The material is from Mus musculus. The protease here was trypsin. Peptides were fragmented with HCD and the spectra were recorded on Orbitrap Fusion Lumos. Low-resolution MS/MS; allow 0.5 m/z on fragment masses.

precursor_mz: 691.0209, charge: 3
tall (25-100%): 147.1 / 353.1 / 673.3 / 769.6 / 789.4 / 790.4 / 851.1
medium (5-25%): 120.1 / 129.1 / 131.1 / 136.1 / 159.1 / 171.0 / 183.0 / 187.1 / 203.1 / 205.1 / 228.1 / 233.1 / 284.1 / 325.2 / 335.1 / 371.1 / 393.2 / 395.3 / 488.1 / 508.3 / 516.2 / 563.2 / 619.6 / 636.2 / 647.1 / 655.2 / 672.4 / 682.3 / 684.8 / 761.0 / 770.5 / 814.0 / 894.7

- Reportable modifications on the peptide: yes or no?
  Yes. Modification list: cyclisation to pyroglutamate on the N-terminus.

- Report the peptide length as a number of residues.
  It has 19 residues.

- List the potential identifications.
  (pyro)-QATSYGIEHAQLPLADFVK
Posterior probability: 99%

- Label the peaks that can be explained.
    120.1 imm F
  129.1 y1-H2O
  136.1 imm Y
  147.1 y1
  183.0 b2
  228.1 y2-H2O
  284.1 b3
  353.1 b4-H2O
  371.1 b4
  393.2 y3
  395.3 y7 2+
  508.3 y4
  516.2 b5-H2O or y9 2+
  563.2 a6
  769.6 y14 2+
  789.4 y7
  790.4 y7 iso1
  851.1 y15 2+
  894.7 y16 2+